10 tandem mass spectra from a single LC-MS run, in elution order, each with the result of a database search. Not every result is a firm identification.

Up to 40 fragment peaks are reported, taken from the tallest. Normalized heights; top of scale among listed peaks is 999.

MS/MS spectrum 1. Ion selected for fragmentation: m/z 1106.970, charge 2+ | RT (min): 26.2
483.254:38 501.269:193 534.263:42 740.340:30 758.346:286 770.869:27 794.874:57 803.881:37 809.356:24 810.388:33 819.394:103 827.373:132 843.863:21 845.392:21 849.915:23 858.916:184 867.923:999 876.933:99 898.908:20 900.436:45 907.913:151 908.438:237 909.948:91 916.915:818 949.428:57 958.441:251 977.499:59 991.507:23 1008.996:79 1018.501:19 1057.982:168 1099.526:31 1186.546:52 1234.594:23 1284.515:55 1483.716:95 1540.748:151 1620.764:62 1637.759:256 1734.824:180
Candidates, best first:
- AQT[Phospho]PPGPSLSGSKS[Phospho]PC[Carbamidomethyl]PQEK 75%
- AQT[Phospho]PPGPSLSGS[Phospho]KSPC[Carbamidomethyl]PQEK 15%
- AQT[Phospho]PPGPSLS[Phospho]GSKSPC[Carbamidomethyl]PQEK 5%
Fragment ions (top candidate):
867.923  y17-H3PO4 2+
916.915  y17 2+
758.346  y6
958.441  y18-H3PO4 2+
501.269  y4
1734.824  y17-H3PO4
1057.982  prec-H3PO4 2+
1540.748  y15-H3PO4
907.913  y17-H2O 2+
827.373  y7-H3PO4
819.394  y16-H3PO4 2+
1483.716  y14-H3PO4
1284.515  y11
1186.546  y11-H3PO4
534.263  b6-H3PO4
483.254  y4-H2O
1099.526  y10-H3PO4
740.340  y6-H2O
770.869  y15-H3PO4 2+

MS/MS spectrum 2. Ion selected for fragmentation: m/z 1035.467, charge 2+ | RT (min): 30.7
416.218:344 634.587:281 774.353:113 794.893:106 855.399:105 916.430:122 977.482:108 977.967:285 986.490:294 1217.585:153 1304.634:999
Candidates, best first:
- LDSS[Phospho]PSVSSTLAAKDDPDGK 55%
- LDS[Phospho]SPSVSSTLAAKDDPDGK 25%
- LDSSPS[Phospho]VSSTLAAKDDPDGK 5%
Fragment ions (top candidate):
1304.634  y13
416.218  y4
986.490  prec-H3PO4 2+
1217.585  y12
916.430  y9
774.353  y7

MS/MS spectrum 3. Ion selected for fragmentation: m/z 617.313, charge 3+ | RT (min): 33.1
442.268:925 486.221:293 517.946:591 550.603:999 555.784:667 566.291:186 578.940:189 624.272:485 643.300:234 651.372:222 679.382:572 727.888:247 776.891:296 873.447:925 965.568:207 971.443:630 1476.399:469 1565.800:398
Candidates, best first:
- LSPPVASGGIPHQS[Phospho]PPTK 60%
Fragment ions:
442.268  y4
873.447  y8-H3PO4
971.443  y8
776.891  y15 2+
486.221  y8 2+
727.888  y15-H3PO4 2+
643.300  y12 2+

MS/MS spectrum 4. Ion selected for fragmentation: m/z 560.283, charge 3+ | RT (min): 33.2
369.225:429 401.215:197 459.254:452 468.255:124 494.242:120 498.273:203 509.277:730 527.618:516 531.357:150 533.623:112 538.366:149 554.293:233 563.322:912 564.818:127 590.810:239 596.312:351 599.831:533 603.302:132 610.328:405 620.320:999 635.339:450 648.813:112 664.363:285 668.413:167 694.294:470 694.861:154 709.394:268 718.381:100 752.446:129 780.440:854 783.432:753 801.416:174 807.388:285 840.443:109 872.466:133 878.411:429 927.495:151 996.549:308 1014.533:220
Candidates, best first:
- RLS[Phospho]EQLAHTPTAFK 90%
Fragment ions:
563.322  y5
780.440  b7-H3PO4
527.618  prec-H3PO4 3+
694.294  b5
459.254  b8-H3PO4 2+
878.411  b7
596.312  b5-H3PO4
807.388  b6
664.363  y6
709.394  b6-H3PO4
401.215  y7 2+
801.416  y7
872.466  y8
468.255  b4-H3PO4
648.813  b11-H2O 2+

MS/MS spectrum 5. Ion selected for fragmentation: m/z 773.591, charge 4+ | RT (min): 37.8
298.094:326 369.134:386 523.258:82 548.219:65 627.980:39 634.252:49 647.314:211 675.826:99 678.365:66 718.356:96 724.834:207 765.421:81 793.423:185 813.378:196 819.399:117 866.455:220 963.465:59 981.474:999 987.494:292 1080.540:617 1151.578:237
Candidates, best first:
- AAKPGPAEAPS[Phospho]PTASPSGDAS[Phospho]PPATAPYDPR 20%
- AAKPGPAEAPSPTAS[Phospho]PSGDAS[Phospho]PPATAPYDPR 15%
- AAKPGPAEAPS[Phospho]PTAS[Phospho]PSGDASPPATAPYDPR 10%
Fragment ions (top candidate):
987.494  y9
647.314  y5
793.423  b9
819.399  y7
718.356  y6

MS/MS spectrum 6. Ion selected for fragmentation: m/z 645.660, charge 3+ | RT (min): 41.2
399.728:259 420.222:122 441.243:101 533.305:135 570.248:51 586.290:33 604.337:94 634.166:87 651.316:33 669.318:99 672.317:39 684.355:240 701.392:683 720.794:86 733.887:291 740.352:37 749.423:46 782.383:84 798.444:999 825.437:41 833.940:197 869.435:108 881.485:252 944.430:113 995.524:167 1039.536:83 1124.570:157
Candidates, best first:
- GLSLVDKENT[Phospho]PPALSGTR 99%
Fragment ions:
798.444  y8
701.392  y7
733.887  y14-H3PO4 2+
399.728  y8 2+
881.485  y9-H3PO4
684.355  y7-NH3
833.940  y16-H3PO4 2+
995.524  y10-H3PO4
1124.570  y11-H3PO4
533.305  y5
420.222  y4
441.243  y9-H3PO4 2+
604.337  y6
1039.536  b10-H3PO4
825.437  b8-NH3

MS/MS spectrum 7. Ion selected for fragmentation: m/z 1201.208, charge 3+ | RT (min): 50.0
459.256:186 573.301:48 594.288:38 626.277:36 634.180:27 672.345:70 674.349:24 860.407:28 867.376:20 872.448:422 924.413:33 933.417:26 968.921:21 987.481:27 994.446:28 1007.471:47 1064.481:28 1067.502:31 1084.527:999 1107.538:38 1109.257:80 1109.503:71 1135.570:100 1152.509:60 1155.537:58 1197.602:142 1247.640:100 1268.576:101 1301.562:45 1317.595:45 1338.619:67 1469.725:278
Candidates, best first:
- YTLENKEEGS[Phospho]LSDTEADAVSGQLPDPTTNPSAGK 40%
- YTLENKEEGSLS[Phospho]DTEADAVSGQLPDPTTNPSAGK 30%
- YTLENKEEGSLSDT[Phospho]EADAVSGQLPDPTTNPSAGK 15%
Fragment ions (top candidate):
1084.527  y11
872.448  y9
1469.725  y15
459.256  y5
1197.602  y12
573.301  y6
1007.471  b8
626.277  PDPTTN internal
1067.502  y11-NH3
860.407  b7-H2O
1064.481  b9
987.481  y10
674.349  y7

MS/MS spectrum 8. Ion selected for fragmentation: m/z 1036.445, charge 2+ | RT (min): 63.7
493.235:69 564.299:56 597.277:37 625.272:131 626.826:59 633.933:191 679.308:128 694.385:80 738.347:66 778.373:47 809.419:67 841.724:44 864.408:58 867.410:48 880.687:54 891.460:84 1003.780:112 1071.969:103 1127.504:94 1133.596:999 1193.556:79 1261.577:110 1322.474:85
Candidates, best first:
- EANNC[Carbamidomethyl]SS[Phospho]PAGILVDAMSQK 50%
- EANNC[Carbamidomethyl]S[Phospho]SPAGILVDAMSQK 10%
Fragment ions (top candidate):
679.308  y6
891.460  y8
493.235  y4
778.373  y7

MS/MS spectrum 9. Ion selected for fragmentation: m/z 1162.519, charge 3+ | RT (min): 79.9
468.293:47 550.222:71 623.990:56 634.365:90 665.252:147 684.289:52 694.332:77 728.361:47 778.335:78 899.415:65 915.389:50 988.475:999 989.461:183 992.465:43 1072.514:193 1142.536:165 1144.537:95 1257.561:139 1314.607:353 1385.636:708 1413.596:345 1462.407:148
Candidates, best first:
- LTPRPS[Phospho]PSPMIESTPMSIAGDAT[Phospho]PLLDEMDR 45%
- LTPRPSPS[Phospho]PMIESTPMSIAGDAT[Phospho]PLLDEMDR 20%
- LTPRPSPSPMIEST[Phospho]PMSIAGDAT[Phospho]PLLDEMDR 10%
- LT[Phospho]PRPSPSPMIESTPMSIAGDAT[Phospho]PLLDEMDR 5%
Fragment ions (top candidate):
988.475  y8
1385.636  y13-H3PO4
1314.607  y12-H3PO4
1142.536  y10-H3PO4
665.252  y5
1257.561  y11-H3PO4
1144.537  b10
634.365  b6-H3PO4
778.335  y6
550.222  y4
899.415  b8-NH3
468.293  b4

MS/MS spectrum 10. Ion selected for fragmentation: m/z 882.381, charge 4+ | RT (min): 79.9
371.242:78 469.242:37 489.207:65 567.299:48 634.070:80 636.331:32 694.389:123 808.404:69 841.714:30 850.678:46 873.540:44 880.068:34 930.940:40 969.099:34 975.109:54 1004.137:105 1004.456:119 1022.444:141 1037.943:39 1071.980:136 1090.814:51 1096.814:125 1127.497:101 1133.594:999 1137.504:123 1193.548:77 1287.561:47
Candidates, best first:
- [Acetyl]-VDYSVWDHIEVS[Phospho]DDEDETHPNIDTASLFR 45%
- [Acetyl]-VDYSVWDHIEVSDDEDET[Phospho]HPNIDTASLFR 5%
- [Acetyl]-VDYS[Phospho]VWDHIEVSDDEDETHPNIDTASLFR 5%
Fragment ions (top candidate):
1133.594  y10
1022.444  y18-H3PO4 2+
1071.980  y19-H3PO4 2+
694.389  y6
808.404  y14 2+
489.207  b4-H2O
1090.814  y27 3+
567.299  y10 2+

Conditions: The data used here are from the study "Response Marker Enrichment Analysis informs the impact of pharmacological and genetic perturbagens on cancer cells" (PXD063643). The sample derives from Homo sapiens. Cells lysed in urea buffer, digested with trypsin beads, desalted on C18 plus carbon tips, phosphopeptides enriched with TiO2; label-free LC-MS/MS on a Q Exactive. Recorded for this sample: strain: MV4-11; material: acute myeloid leukaemia cell line cells; health: acute myeloid leukaemia; treatment: cytarabine; dose: 2 µM; time: 24 h; extract: phosphopeptide enrichment (TiO2). The proteins were cleaved with trypsin. Spectrometer: Q Exactive.